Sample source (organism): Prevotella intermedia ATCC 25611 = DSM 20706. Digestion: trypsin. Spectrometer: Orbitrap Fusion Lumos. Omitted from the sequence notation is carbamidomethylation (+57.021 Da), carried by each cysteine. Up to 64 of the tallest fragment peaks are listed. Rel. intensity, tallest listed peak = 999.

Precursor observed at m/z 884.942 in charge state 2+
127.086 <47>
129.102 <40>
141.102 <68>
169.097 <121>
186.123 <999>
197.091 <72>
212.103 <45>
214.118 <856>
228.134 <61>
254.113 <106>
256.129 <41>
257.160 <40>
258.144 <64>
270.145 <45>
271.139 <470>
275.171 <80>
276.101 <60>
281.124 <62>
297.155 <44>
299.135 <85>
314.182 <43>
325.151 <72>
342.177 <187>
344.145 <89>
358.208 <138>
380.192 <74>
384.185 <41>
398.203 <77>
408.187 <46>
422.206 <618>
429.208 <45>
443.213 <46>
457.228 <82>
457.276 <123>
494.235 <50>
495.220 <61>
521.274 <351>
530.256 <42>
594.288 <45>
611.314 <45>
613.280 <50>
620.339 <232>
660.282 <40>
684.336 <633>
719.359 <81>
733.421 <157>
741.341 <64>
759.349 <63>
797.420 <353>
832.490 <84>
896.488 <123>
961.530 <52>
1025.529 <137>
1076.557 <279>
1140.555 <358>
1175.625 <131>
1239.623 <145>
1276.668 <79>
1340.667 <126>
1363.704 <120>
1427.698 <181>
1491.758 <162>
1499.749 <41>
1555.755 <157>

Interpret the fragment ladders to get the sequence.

The precursor appears at m/z 884.942 with charge 2+; its neutral mass is 1767.869 Da.

Take water plus a proton (19.018) as the start and read the y series from the C-terminus:
y2 275.171: +256.153 = perhaps K + Q (order unknown)
y3 422.206: +147.035 = M(+15.99)
y4 521.274: +99.068 = V
y5 684.336: +163.062 = Y
y6 797.420: +113.084 = L/I
y7 896.488: +99.068 = V
y8 1025.529: +129.041 = E
y9 1140.555: +115.026 = D
y10 1239.623: +99.068 = V
y11 1340.667: +101.044 = T
y12 1427.698: +87.031 = S
y ion 1555.755: +128.057 = perhaps Q, or A + G (order unknown)
The whole peptide (MH+) lies 213.12 above the last y ion, matching perhaps G + R, or N + V (order unknown)

b series | from N-terminus | start H+ (1.007):
b2 214.118: +213.111 = perhaps G + R, or N + V (order unknown)
b3 271.139: +57.021 = G
b4 342.177: +71.038 = A
b5 429.208: +87.031 = S
b6 530.256: +101.048 = T

Result: <gap 213.111>GASTVDEVLYVM[Oxidation]<gap 256.153>, incomplete where a mass is shown. Leu and Ile weigh the same, so both are written L.

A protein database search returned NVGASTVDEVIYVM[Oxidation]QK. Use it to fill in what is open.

NV accounts for the 213.111 gap (calc. 213.111).
QK accounts for the 256.153 gap (calc. 256.154).
Whole peptide: calculated 1767.871 Da, measured 1767.869.

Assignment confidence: 99%
Fragment matches: 275.171 [y2] | 422.206 [y3] | 521.274 [y4] | 684.336 [y5] | 797.420 [y6] | 896.488 [y7] | 1025.529 [y8] | 1140.555 [y9] | 1239.623 [y10] | 1340.667 [y11] | 1427.698 [y12] | 1555.755 [y14] | 214.118 [b2] | 271.139 [b3] | 342.177 [b4] | 429.208 [b5] | 530.256 [b6] | 129.102 [y1-H2O] | 257.160 [y2-H2O] | 258.144 [y2-NH3] | 358.208 [y3-CH4SO] | 457.276 [y4-CH4SO] | 620.339 [y5-CH4SO] | 733.421 [y6-CH4SO] | 832.490 [y7-CH4SO] | 961.530 [y8-CH4SO] | 1076.557 [y9-CH4SO] | 1175.625 [y10-CH4SO] | 1276.668 [y11-CH4SO] | 1363.704 [y12-CH4SO] | 1491.758 [y14-CH4SO] | 197.091 [b2-NH3] | 254.113 [b3-NH3] | 325.151 [b4-NH3] | 611.314 [b7-H2O] | 186.123 [a2] | 314.182 [a4] | 228.134 [int(VGA)] | 276.101 [int(M[Oxidation]Q)] | 344.145 [int(VDE)] | 443.213 [int(VDEV)] | 457.228 [int(DEVI)]